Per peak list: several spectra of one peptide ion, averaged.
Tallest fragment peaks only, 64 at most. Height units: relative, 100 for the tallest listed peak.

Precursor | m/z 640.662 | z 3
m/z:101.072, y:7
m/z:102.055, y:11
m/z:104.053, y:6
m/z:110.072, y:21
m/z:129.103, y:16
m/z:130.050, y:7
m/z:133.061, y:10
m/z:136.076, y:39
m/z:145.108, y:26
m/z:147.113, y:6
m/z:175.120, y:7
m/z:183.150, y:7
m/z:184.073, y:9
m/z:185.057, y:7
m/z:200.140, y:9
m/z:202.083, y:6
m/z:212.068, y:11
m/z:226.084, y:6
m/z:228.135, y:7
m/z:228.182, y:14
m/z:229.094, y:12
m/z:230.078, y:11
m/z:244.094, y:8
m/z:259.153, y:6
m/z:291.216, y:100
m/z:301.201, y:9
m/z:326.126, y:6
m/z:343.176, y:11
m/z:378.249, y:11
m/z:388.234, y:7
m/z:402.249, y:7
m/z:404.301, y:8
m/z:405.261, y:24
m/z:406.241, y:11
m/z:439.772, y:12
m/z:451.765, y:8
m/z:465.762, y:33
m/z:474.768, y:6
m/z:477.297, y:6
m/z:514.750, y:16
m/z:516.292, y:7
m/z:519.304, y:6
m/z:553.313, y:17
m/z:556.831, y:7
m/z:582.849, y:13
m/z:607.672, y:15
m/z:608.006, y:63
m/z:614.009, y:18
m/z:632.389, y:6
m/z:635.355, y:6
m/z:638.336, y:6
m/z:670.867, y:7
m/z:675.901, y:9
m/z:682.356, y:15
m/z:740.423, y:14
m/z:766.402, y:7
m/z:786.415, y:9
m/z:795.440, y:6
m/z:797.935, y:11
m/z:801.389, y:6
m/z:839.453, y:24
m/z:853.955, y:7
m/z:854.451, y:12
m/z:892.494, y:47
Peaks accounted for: y1 = 291.216; parent-H3PO4^3+ = 608.006; y6 = 892.494; b6-H3PO4^2+ = 465.762; tag ion = 145.108; y3 = 553.313; b6^2+ = 514.750; y4 = 682.356; y10^2+ = 740.423; y7^2+ = 582.849; y2 = 406.241; y11^2+ = 797.935; immonium E = 102.055; b2-H3PO4 = 343.176; y9^2+ = 675.901; b11-H3PO4^2+ = 766.402; y2-H2O = 388.234; b9-H3PO4^2+ = 635.355; y8^2+ = 632.389; y5 = 795.440; b1 = 326.126
Possible sequences:
#1 (itraq4)-T(ph)DESVK(itraq4)PIEFDK(itraq4), 95%
#2 (itraq4)-TDES(ph)VK(itraq4)PIEFDK(itraq4), 5%
Same sequence; the site is what is uncertain.
Calculated monoisotopic mass: 1918.9654 Da | Intensity explained: 49% | Bond coverage: 11 of 11

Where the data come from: Source organism: Plasmodium falciparum. How were the ions fragmented? By HCD.